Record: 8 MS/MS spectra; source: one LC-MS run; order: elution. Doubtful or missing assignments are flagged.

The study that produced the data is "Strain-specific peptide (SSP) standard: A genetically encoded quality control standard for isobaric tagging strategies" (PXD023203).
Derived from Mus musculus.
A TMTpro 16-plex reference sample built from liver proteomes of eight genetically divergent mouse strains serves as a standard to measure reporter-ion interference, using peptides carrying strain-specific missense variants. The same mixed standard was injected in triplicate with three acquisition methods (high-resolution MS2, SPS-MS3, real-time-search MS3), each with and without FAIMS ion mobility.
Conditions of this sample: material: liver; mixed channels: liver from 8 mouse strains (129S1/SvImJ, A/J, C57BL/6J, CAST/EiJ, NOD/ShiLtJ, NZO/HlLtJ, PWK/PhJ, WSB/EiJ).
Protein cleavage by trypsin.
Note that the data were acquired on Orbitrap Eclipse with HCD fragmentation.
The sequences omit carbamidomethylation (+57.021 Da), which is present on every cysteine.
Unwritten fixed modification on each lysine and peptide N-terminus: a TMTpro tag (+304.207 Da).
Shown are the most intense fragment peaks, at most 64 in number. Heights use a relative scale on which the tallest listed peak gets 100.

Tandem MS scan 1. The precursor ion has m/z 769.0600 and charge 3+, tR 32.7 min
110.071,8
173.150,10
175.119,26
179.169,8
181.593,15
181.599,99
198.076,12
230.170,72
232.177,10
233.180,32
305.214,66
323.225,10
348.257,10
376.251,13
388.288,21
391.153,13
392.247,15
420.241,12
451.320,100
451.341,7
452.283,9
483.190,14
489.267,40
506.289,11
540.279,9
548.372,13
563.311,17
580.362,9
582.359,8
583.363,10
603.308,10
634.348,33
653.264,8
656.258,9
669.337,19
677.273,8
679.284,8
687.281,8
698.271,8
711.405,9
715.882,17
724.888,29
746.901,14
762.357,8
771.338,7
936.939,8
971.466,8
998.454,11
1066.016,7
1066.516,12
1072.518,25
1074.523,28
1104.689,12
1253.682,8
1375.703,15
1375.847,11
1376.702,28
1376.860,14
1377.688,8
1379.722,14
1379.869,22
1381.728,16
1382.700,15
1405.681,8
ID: SNGALSSEEREEEMK via the M+1 peak
Certainty: confident, 99%
Alternative assignments: none found
Calculated mass: 2303.1560 Da
Cleavages seen: 7 of 14
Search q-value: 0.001
What each peak is: whole tag = 305.21, b1 = 392.25, y1 = 451.32, b2-NH3 = 489.27, b2 = 506.29, b3 = 563.31, y2 = 582.36, y2 M+1 = 583.36, b4 = 634.35, y3 = 711.41

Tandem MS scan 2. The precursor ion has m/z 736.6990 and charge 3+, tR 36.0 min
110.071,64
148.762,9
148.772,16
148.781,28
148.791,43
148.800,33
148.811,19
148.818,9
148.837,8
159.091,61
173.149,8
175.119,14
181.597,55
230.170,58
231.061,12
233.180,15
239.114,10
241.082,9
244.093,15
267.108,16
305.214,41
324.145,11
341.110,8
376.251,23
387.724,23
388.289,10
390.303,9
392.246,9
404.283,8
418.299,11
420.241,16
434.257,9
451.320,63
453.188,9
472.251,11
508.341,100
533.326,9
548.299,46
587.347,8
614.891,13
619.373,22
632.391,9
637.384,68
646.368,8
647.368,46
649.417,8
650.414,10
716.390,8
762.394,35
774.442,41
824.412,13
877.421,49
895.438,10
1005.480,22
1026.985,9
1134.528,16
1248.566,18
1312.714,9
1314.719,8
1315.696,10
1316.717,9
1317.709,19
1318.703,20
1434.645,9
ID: S[Formyl]AGVDDQENWHEGK
Certainty: fairly confident, 90%
Alternative assignments: none found
Calculated mass: 2207.0740 Da
Mass error: +0.5 ppm
Cleavages seen: 12 of 13
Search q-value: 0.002
What each peak is: immonium H = 110.07, immonium W = 159.09, DD internal = 231.06, HE-CO internal = 239.11, DQ internal = 244.09, HE internal = 267.11, whole tag = 305.21, WH internal = 324.15, y4^2+ = 387.72, a1 = 392.25, b1 = 420.24, y1 = 451.32, WHE internal = 453.19, y5-NH3^2+ = 472.25, y2 = 508.34, b3 = 548.30, y3-H2O = 619.37, y3 = 637.38, b4 = 647.37, b5 = 762.39, y4 = 774.44, b6 = 877.42, b7 = 1005.48, b8 = 1134.53, b9 = 1248.57, b10 = 1434.65

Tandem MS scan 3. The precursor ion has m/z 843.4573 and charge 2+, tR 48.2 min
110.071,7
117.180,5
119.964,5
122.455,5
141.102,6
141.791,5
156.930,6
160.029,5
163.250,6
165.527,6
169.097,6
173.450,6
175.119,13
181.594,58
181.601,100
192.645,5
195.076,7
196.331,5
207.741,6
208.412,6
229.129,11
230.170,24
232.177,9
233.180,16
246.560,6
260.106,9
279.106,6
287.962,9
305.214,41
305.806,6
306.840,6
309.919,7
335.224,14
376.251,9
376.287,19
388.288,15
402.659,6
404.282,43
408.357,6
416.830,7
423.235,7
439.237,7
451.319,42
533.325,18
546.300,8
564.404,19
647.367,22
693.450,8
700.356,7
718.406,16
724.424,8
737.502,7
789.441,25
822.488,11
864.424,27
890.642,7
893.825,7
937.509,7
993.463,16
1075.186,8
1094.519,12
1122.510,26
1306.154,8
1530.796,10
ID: VETS[Formyl]DEEIK
Certainty: tentative, 50%
Alternative assignments: VET[Formyl]SDEEIK (tentative, 40%)
Same sequence; the site is what is uncertain.
What each peak is for the leading candidate: whole tag = 305.21, a1 = 376.29, b1 = 404.28, y1 = 451.32, b2 = 533.33, y2 = 564.40, y3 = 693.45, y4 = 822.49, b5 = 864.42, y5 = 937.51, b6 = 993.46, a7 = 1094.52, b7 = 1122.51

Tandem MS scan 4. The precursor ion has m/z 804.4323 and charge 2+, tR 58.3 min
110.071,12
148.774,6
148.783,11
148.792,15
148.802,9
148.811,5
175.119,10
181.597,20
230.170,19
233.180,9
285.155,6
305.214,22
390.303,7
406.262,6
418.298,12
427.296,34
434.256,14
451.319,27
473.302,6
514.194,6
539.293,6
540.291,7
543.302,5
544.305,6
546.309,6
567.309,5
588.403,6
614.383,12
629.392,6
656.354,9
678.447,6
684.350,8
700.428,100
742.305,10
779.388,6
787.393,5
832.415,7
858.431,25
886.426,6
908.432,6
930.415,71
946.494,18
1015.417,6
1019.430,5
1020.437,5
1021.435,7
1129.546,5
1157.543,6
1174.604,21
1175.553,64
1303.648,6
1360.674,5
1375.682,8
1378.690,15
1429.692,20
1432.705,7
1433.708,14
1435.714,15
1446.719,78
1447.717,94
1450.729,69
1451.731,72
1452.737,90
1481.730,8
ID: EVEMDAVGK, carrying a sodium ion in place of a proton (+21.982 Da) at an undetermined site
Certainty: doubtful, 35%
Alternative assignments: other (leaning, 65%)
What each peak is: whole tag = 305.21, a1 = 406.26, b1 = 434.26, y1 = 451.32, y4 = 678.45, b5 = 930.42, y6 = 946.49, a8 = 1129.55, b8 = 1157.54, y8 = 1174.60

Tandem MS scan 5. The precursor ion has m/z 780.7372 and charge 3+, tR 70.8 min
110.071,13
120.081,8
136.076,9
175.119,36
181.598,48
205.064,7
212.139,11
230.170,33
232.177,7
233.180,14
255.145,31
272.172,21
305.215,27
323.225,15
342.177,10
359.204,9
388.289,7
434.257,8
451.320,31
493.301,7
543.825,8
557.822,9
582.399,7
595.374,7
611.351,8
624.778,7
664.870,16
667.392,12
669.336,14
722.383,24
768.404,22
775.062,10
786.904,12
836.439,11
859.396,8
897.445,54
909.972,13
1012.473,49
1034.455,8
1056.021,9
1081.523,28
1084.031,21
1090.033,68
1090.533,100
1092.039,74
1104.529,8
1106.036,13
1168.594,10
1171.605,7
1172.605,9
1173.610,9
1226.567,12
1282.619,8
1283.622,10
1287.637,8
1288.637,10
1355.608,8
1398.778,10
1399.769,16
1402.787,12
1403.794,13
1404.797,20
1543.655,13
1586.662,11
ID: KPEEVDDEVFYSPR + a sodium ion in place of a proton (+21.982 Da) (site open)
Certainty: fairly confident, 90%
Alternative assignments: none found
What each peak is: immonium F = 120.08, immonium Y = 136.08, y1 = 175.12, y2-NH3 = 255.15, y2 = 272.17, whole tag = 305.22, y3-NH3 = 342.18, y3 = 359.20, b3^2+ = 493.30, b4^2+ = 557.82, b6^2+ = 664.87, y5 = 669.34, b7^2+ = 722.38, y6 = 768.40, parent-NH3^3+ = 775.06, b8^2+ = 786.90, b9^2+ = 836.44, y7 = 897.45, b10^2+ = 909.97, y8 = 1012.47, y10 = 1226.57, y11 = 1355.61, y13-NH3 = 1586.66

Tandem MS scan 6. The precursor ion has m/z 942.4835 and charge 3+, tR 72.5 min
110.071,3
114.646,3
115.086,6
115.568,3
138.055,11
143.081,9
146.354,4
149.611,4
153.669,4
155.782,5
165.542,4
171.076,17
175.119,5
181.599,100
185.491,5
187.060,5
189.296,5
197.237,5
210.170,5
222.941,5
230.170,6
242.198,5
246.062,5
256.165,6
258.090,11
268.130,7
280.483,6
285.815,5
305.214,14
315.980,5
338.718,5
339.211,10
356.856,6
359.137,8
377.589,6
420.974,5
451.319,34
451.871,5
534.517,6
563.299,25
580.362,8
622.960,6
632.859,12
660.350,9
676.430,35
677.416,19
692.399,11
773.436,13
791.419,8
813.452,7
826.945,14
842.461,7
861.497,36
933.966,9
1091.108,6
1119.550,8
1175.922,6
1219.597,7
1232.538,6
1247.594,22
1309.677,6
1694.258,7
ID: EEPLSEEEPCTSTAVPSPEK via the M+1 peak
Certainty: fairly confident, 90%
Alternative assignments: none found
Calculated mass: 2823.3981 Da
Cleavages seen: 8 of 19
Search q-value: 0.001
What each peak is: whole tag = 305.21, y3^2+ = 339.21, PCT internal = 359.14, y1 = 451.32, b2 = 563.30, y2 = 580.36, b3 = 660.35, y3 = 677.42, b4 = 773.44, b5-H2O = 842.46, y5 = 861.50, a8 = 1219.60, b8 = 1247.59

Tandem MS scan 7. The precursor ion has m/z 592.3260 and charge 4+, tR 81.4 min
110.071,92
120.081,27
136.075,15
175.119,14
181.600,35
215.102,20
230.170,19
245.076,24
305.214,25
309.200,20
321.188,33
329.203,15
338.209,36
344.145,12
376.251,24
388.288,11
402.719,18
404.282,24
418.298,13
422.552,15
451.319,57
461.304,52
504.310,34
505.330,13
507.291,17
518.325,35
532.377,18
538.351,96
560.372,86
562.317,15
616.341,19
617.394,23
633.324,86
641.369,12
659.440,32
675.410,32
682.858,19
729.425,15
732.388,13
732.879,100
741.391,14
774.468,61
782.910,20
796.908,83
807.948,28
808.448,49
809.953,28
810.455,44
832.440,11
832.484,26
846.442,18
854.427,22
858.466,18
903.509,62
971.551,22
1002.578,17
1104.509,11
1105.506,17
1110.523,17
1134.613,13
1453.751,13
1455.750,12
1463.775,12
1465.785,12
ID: VGVVDEVVPEDQVHSK and a sodium ion in place of a proton (+21.982 Da), position not fixed by the fragments
Certainty: fairly confident, 90%
Alternative assignments: none found
What each peak is: immonium H = 110.07, VD internal = 215.10, DE internal = 245.08, whole tag = 305.21, y3-H2O^2+ = 329.20, y3^2+ = 338.21, VDE internal = 344.15, b1 = 404.28, y8^3+ = 422.55, y1 = 451.32, b2 = 461.30, a3 = 532.38, y2 = 538.35, b3 = 560.37, y8^2+ = 633.32, b4 = 659.44, y3 = 675.41, y9^2+ = 682.86, y10^2+ = 732.39, b5 = 774.47, y11^2+ = 796.91, y12^2+ = 854.43, b6 = 903.51, b7 = 1002.58, y10 = 1463.78

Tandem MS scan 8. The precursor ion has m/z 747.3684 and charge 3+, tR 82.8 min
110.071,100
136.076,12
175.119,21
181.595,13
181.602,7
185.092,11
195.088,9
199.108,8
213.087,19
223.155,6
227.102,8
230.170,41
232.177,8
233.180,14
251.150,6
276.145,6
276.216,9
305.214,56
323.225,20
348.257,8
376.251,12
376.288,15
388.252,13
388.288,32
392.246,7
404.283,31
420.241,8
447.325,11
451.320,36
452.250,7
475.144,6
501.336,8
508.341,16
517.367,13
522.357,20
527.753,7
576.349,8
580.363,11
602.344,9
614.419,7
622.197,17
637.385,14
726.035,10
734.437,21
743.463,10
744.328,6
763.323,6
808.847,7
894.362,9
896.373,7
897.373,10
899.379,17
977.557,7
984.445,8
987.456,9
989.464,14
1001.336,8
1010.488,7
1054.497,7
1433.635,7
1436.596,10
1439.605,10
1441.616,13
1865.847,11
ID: M[Oxidation]LLEYTDSSYDEK and a sodium ion in place of a proton (+21.982 Da), position not fixed by the fragments
Certainty: tentative, 40%
Alternative assignments: other (tentative, 60%)
What each peak is: immonium Y = 136.08, whole tag = 305.21, y1 = 451.32, b1 = 452.25, b2-CH4SO = 501.34, y6^2+ = 527.75, y2 = 580.36, b3-CH4SO = 614.42, parent-CH4SO^3+ = 726.04, b4-CH4SO = 743.46, y6 = 1054.50, y9 = 1433.64